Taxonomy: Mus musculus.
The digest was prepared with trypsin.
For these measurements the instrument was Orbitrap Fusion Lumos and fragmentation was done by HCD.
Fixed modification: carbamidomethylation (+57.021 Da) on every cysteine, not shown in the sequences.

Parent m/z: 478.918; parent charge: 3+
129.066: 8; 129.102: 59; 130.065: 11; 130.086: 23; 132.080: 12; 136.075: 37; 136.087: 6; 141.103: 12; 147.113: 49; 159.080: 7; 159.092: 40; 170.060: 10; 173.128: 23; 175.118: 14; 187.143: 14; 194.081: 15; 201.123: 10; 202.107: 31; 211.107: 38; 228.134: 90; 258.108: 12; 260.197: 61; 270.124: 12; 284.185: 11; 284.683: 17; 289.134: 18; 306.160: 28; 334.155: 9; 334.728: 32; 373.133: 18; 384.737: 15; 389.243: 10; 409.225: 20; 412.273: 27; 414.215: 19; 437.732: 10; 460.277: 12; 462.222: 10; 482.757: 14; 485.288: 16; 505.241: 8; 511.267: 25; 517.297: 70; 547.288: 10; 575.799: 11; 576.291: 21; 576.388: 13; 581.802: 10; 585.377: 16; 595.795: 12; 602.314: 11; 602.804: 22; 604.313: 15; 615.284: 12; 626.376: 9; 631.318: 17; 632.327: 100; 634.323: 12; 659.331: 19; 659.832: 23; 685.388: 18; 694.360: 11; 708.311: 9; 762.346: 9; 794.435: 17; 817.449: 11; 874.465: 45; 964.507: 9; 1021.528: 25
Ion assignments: y1 +K 147.113, y2 +I 260.197, y3 +E 389.243, y4 +A 460.277, y5 +G 517.297, y6 +D 632.327, y7 +K[GG] 874.465, y7^2 437.732, y8 +F 1021.528, y8^2 511.267, y9^2 +W 604.313, b2 +VQ 228.134, b3 +W 414.215, y1-H2O 129.102, y1-NH3 130.086, y9-NH3^2 595.795, y10-H2O^2 659.331, y10-NH3^2 659.832, b2-NH3 211.107, internal GA 129.066, internal GAE 258.108, internal WF-CO 306.160, internal WF 334.155, internal DGAE 373.133, internal FK[GG]D 505.241, internal WFK[GG] 576.291, immonium W 159.092
Sequence: VQWFK[GG]DGAEIK - 99%
Modifications: a diglycine remnant of ubiquitin on K5 | Cleavages seen: 9 of 10 | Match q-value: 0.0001 | From protein: Titin (Ttn, A2ASS6) | Position in protein: 14193-14203